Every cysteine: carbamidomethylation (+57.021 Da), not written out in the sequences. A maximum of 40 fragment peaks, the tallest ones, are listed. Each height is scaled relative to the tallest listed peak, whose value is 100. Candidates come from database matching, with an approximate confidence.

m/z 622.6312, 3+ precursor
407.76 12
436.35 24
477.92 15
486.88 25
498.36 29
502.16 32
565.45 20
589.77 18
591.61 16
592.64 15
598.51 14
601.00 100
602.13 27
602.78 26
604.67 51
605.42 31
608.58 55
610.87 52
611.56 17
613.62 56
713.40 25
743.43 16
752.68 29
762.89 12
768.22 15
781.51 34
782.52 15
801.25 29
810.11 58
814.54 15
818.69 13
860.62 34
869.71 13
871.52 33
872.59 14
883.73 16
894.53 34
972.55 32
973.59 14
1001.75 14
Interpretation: (+43.01)-GFDVRYLTGTDEHGQK
Confidence in the match: good, 85%
Chemical formula: C80H120N24O28 | Calculated mass: 1864.8704 Da | Precursor error: +0.7 ppm | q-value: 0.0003 | Protein match: Methionine--tRNA ligase (metG, P37465) | Species: Bacillus subtilis | Neutral mass: 1864.872 Da | Residues whose order the peaks leave open: V4-Y6, E12-H13, G14-Q15
Marked peaks: y5+ = 598.51 | y6+ = 713.40 | y7+ = 814.54 | y7++ = 407.76 | y8+ = 871.52 | y8++ = 436.35 | y9+ = 972.55 | y9++ = 486.88 | y13++ = 752.68 | y13+++ = 502.16 | y14++ = 810.11 | y15++ = 883.73 | b6+ = 781.51 | b7+ = 894.53 | b8++ = 498.36 | b13++ = 768.22 | b15++ = 860.62 | y9-H2O++ = 477.92 | b6+ iso1 = 782.52 | y8+ iso1 = 872.59 | y9+ iso1 = 973.59

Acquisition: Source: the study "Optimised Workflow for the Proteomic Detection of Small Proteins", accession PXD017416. Sampled organism(s): Bacillus subtilis subsp. subtilis str. 168. Enzymatic digestion was performed using trypsin. Which fragmentation method? CID. Fragment m/z values are accurate only to about 0.5.